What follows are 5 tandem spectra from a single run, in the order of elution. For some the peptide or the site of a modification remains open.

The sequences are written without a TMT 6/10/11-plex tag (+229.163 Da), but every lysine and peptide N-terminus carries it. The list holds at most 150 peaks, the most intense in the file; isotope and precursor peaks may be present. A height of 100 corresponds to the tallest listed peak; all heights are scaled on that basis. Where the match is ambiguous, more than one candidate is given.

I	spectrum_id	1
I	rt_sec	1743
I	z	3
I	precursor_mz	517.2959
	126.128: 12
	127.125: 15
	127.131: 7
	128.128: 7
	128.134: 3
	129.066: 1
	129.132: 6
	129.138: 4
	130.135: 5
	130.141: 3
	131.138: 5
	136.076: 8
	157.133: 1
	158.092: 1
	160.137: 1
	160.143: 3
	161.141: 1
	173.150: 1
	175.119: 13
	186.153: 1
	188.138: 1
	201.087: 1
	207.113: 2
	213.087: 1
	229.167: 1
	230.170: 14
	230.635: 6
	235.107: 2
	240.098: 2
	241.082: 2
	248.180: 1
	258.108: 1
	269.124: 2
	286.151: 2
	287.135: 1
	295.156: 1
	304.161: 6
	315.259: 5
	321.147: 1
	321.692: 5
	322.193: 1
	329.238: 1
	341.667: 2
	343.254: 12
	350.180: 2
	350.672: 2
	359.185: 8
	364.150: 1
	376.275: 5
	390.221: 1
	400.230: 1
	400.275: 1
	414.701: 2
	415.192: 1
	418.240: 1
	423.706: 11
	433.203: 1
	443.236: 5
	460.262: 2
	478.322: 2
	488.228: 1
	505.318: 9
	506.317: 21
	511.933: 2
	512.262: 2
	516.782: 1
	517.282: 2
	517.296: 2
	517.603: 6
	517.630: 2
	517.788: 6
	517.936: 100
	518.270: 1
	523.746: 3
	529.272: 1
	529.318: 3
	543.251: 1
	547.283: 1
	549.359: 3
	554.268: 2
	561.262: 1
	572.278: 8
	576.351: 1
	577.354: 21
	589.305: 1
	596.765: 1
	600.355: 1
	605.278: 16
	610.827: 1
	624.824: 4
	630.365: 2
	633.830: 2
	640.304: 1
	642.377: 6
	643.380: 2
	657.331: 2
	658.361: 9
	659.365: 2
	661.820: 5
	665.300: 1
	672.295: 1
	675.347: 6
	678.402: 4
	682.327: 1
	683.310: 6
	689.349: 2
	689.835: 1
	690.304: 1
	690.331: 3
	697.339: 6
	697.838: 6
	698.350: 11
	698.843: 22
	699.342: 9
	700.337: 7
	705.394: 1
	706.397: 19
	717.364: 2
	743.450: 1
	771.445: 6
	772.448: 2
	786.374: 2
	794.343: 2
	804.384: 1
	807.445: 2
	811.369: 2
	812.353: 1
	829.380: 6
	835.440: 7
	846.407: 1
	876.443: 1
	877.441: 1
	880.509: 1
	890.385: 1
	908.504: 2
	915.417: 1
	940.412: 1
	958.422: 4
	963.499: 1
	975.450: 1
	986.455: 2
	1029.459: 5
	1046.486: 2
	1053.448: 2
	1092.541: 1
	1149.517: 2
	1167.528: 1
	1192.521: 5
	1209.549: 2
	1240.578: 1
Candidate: VAEELHHEK
Est. probability: 0.90
Could also be: none found
Ion assignments: 376.275 [y1 +K], 505.318 [y2 +E], 642.377 [y3 +H], 321.692 [y3^2], 390.221 [y4^2 +H], 329.238 [b1 +V], 400.275 [b2 +A], 529.318 [b3 +E], 658.361 [b4 +E], 771.445 [b5 +L], 908.504 [b6 +H], 630.365 [a4], 743.450 [a5], 880.509 [a6], 517.296 [precursor^3], 230.170 [cleaved tag], 126.128 [reporter ion], 127.125 [reporter ion], 127.131 [reporter ion], 128.128 [reporter ion], 128.134 [reporter ion], 129.132 [reporter ion], 129.138 [reporter ion], 130.135 [reporter ion], 130.141 [reporter ion], 131.138 [reporter ion], 322.193 [y3^2 M+1], 517.630 [precursor^3 M+1], 643.380 [y3 M+1], 659.365 [b4 M+1], 772.448 [b5 M+1]
Probably co-isolated: IYAEEQERER, charge 3, m/z 517.94; its peaks: 175.119 [y1], 304.161 [y2], 460.262 [y3], 506.317 [b2], 577.354 [b3], 589.305 [y4], 706.397 [b4], 717.364 [y5], 835.440 [b5], 846.407 [y6], 963.499 [b6], 975.450 [y7], 1046.486 [y8], 1092.541 [b7], 1209.549 [y9]

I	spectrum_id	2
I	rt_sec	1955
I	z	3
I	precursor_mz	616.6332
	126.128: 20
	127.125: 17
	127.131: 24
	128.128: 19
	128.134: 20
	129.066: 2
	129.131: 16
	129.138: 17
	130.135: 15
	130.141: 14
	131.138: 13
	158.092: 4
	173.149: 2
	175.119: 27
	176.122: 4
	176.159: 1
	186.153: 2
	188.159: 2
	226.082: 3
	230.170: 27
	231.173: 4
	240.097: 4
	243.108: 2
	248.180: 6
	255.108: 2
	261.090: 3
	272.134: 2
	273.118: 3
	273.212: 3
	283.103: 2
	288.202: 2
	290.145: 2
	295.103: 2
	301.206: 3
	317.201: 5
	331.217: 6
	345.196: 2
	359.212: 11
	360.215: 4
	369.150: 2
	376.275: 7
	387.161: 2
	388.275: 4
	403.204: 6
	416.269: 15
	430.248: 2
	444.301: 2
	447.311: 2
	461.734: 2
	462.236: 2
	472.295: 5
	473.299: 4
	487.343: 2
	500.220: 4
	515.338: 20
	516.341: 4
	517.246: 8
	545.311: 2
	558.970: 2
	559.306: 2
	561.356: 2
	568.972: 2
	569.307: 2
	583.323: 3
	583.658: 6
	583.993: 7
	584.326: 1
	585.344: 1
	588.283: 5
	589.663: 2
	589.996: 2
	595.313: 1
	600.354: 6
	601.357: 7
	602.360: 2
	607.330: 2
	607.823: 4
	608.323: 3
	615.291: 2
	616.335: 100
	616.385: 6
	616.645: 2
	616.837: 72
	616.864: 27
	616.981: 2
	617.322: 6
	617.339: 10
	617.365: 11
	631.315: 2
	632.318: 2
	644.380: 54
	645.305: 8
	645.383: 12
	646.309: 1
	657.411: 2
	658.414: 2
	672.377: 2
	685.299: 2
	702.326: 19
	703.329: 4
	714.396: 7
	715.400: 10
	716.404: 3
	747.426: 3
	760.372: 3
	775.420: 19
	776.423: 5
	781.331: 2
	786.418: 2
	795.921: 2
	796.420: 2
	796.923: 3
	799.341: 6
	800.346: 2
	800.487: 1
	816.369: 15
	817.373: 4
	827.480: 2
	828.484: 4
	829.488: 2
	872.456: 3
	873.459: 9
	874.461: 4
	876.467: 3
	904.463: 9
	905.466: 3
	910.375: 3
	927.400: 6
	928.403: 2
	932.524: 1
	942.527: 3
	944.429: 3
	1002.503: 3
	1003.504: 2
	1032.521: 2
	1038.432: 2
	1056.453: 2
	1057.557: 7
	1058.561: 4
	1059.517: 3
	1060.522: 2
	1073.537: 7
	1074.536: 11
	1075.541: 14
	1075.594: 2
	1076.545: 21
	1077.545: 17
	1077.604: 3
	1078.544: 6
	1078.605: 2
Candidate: SVVEMEQNGGANGGNR
Est. probability: 0.99
Could also be: none found
Ion assignments: 175.119 [y1 +R], 403.204 [y4 +GGN], 517.246 [y5 +N], 588.283 [y6 +A], 645.305 [y7 +G], 702.326 [y8 +G], 816.369 [y9 +N], 944.429 [y10 +Q], 317.201 [b1 +S], 416.269 [b2 +V], 515.338 [b3 +V], 644.380 [b4 +E], 775.420 [b5 +M], 904.463 [b6 +E], 1032.521 [b7 +Q], 158.092 [y1-17], 272.134 [y2-17], 500.220 [y5-17], 685.299 [y8-17], 799.341 [y9-17], 927.400 [y10-17], 388.275 [a2], 487.343 [a3], 616.385 [a4], 747.426 [a5], 876.467 [a6], 129.066 [internal GA], 243.108 [internal QN], 261.090 [internal EM], 230.170 [cleaved tag], 126.128 [reporter ion], 127.125 [reporter ion], 127.131 [reporter ion], 128.128 [reporter ion], 128.134 [reporter ion], 129.131 [reporter ion], 129.138 [reporter ion], 130.135 [reporter ion], 130.141 [reporter ion], 131.138 [reporter ion], 176.122 [y1 M+1], 231.173 [cleaved tag M+1], 516.341 [b3 M+1], 645.383 [b4 M+1], 646.309 [y7 M+1], 703.329 [y8 M+1], 776.423 [b5 M+1], 800.346 [y9-17 M+1], 817.373 [y9 M+1], 905.466 [b6 M+1], 928.403 [y10-17 M+1]

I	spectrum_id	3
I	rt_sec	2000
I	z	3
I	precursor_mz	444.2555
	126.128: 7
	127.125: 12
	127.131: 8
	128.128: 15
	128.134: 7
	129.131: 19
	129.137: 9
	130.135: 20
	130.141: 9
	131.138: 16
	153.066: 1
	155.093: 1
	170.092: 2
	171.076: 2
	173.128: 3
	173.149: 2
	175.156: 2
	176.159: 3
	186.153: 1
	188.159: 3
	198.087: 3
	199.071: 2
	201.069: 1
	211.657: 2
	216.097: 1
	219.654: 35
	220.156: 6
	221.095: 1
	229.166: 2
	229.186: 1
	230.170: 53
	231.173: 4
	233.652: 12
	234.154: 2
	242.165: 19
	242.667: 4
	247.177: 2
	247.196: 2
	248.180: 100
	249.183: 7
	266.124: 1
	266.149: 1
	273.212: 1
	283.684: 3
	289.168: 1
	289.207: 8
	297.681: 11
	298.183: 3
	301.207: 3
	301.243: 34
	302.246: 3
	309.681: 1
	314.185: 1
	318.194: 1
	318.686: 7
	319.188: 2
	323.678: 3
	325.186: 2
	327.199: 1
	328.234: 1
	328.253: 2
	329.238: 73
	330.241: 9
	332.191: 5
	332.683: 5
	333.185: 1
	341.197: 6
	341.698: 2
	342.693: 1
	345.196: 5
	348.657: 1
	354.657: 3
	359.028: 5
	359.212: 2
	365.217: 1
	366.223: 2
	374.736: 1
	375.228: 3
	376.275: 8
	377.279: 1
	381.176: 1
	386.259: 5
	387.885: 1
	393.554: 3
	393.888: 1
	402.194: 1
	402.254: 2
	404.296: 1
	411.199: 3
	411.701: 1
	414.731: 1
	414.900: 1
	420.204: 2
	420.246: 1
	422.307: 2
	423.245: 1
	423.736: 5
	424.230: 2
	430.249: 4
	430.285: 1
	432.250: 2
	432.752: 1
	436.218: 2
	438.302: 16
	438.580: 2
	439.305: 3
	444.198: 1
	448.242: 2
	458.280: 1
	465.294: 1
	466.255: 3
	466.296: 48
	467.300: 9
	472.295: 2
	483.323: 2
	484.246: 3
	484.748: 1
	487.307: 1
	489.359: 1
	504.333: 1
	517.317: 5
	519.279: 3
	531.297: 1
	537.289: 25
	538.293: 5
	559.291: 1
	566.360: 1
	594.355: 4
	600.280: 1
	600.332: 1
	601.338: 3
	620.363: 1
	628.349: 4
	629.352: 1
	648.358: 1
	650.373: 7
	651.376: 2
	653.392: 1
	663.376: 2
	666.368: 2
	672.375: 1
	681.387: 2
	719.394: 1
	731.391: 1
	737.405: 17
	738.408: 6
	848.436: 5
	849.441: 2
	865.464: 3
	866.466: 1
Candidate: none found

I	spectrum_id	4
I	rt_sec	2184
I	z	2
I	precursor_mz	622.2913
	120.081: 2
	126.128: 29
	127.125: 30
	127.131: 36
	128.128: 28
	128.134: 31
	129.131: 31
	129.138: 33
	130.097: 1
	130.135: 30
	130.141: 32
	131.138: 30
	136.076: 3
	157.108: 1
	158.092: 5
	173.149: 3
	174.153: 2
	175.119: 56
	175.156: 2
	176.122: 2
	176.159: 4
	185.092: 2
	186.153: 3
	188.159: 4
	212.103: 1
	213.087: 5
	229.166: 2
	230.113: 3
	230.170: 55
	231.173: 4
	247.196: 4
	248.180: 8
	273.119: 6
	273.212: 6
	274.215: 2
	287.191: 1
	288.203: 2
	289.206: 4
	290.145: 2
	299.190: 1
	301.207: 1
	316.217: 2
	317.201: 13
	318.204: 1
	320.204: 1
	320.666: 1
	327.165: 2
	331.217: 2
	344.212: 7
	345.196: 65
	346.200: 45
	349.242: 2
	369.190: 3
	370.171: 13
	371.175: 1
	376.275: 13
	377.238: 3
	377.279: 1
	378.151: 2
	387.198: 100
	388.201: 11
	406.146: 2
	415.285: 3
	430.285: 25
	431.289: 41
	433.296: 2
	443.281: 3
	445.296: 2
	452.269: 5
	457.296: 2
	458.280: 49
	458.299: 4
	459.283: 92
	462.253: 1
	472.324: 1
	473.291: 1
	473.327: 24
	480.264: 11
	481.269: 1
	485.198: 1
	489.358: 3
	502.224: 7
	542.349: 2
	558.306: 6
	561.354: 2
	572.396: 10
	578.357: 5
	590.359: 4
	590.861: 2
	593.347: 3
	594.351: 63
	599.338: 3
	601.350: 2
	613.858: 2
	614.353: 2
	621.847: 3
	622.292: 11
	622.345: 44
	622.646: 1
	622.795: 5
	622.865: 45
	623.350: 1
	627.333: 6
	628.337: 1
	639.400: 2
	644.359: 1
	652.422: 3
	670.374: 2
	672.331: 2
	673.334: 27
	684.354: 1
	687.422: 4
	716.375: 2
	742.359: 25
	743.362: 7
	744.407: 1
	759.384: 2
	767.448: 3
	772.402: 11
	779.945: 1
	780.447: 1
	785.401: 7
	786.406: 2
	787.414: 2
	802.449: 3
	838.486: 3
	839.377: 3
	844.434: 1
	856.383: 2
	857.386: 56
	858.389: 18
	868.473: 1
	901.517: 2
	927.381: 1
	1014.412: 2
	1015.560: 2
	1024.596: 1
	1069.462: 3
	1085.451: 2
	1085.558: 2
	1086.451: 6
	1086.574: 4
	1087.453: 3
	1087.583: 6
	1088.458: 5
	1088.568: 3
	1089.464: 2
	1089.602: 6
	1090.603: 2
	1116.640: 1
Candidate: SYFDDPDR
Est. probability: 0.98
Could also be: none found
Ion assignments: 175.119 [y1 +R], 290.145 [y2 +D], 387.198 [y3 +P], 502.224 [y4 +D], 927.381 [y7 +YFD], 317.201 [b1 +S], 480.264 [b2 +Y], 627.333 [b3 +F], 742.359 [b4 +D], 857.386 [b5 +D], 1069.462 [b7 +PD], 157.108 [y1-18], 158.092 [y1-17], 273.119 [y2-17], 369.190 [y3-18], 370.171 [y3-17], 485.198 [y4-17], 462.253 [b2-18], 839.377 [b5-18], 289.206 [a1], 452.269 [a2], 599.338 [a3], 622.292 [precursor^2], 120.081 [F immonium], 136.076 [Y immonium], 230.170 [cleaved tag], 126.128 [reporter ion], 127.125 [reporter ion], 127.131 [reporter ion], 128.128 [reporter ion], 128.134 [reporter ion], 129.131 [reporter ion], 129.138 [reporter ion], 130.135 [reporter ion], 130.141 [reporter ion], 131.138 [reporter ion], 176.122 [y1 M+1], 231.173 [cleaved tag M+1], 318.204 [b1 M+1], 371.175 [y3-17 M+1], 388.201 [y3 M+1], 481.269 [b2 M+1], 622.795 [precursor^2 M+1], 628.337 [b3 M+1], 743.362 [b4 M+1], 858.389 [b5 M+1]

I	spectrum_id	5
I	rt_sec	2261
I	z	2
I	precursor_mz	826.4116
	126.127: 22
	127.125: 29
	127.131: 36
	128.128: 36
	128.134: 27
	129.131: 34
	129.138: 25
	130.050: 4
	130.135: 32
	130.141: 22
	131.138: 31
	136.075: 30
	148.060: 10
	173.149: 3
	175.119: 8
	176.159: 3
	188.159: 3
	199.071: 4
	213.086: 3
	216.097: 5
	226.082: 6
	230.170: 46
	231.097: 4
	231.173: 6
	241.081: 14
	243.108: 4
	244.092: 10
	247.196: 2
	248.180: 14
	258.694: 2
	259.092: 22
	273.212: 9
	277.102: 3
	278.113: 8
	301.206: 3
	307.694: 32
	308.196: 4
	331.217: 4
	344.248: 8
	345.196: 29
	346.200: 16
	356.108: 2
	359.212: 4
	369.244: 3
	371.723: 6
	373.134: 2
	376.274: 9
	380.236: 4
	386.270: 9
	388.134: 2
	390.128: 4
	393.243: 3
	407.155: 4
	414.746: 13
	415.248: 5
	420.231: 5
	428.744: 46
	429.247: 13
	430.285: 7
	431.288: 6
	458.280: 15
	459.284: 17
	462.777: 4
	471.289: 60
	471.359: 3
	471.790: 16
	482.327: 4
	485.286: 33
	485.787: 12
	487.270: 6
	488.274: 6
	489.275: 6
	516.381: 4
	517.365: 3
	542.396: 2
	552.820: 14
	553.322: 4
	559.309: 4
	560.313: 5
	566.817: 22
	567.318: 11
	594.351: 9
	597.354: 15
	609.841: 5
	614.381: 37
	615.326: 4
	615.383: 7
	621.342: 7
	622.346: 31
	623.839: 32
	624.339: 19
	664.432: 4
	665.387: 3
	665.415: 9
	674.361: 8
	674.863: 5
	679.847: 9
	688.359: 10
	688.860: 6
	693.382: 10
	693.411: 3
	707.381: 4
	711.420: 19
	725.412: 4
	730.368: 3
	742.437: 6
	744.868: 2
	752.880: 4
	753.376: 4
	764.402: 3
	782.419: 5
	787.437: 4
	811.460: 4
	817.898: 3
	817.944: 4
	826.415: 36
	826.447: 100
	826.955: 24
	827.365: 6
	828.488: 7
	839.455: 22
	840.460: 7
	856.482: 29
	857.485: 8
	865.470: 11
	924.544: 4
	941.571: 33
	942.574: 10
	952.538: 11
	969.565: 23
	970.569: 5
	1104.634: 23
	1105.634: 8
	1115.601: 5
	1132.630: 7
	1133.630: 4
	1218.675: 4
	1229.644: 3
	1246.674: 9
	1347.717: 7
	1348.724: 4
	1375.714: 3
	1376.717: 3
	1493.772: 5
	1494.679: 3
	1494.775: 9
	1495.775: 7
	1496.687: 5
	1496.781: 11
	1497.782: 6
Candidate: RLDQNLYNEEE
Est. probability: 0.95
Could also be: none found
Ion assignments: 148.060 [y1 +E], 277.102 [y2 +E], 386.270 [b1 +R], 614.381 [b3 +LD], 742.437 [b4 +Q], 856.482 [b5 +N], 428.744 [b5^2], 969.565 [b6 +L], 485.286 [b6^2], 1132.630 [b7 +Y], 566.817 [b7^2], 1246.674 [b8 +N], 623.839 [b8^2], 1375.714 [b9 +E], 688.359 [b9^2], 752.880 [b10^2 +E], 130.050 [y1-18], 259.092 [y2-18], 388.134 [y3-18], 482.327 [b2-17], 597.354 [b3-17], 725.412 [b4-17], 839.455 [b5-17], 420.231 [b5-17^2], 952.538 [b6-17], 1115.601 [b7-17], 1229.644 [b8-17], 615.326 [b8-17^2], 679.847 [b9-17^2], 471.359 [a2], 828.488 [a5], 941.571 [a6], 1104.634 [a7], 1218.675 [a8], 1347.717 [a9], 817.898 [precursor-17^2], 373.134 [internal NEE], 407.155 [internal YNE], 136.075 [Y immonium], 230.170 [cleaved tag], 126.127 [reporter ion], 127.125 [reporter ion], 127.131 [reporter ion], 128.128 [reporter ion], 128.134 [reporter ion], 129.131 [reporter ion], 129.138 [reporter ion], 130.135 [reporter ion], 130.141 [reporter ion], 131.138 [reporter ion], 231.173 [cleaved tag M+1], 429.247 [b5^2 M+1], 485.787 [b6^2 M+1], 567.318 [b7^2 M+1], 615.383 [b3 M+1], 624.339 [b8^2 M+1], 688.860 [b9^2 M+1], 753.376 [b10^2 M+1], 840.460 [b5-17 M+1], 857.485 [b5 M+1], 942.574 [a6 M+1], 970.569 [b6 M+1], 1105.634 [a7 M+1], 1133.630 [b7 M+1], 1348.724 [a9 M+1], 1376.717 [b9 M+1]

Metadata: Sample source (organism): Drosophila melanogaster. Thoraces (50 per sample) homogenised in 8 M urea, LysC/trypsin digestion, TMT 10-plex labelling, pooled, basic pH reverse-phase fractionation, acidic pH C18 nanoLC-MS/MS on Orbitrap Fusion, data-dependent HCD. Protein digestion was performed with trypsin. Mass spectrometer Orbitrap Fusion, fragmentation HCD.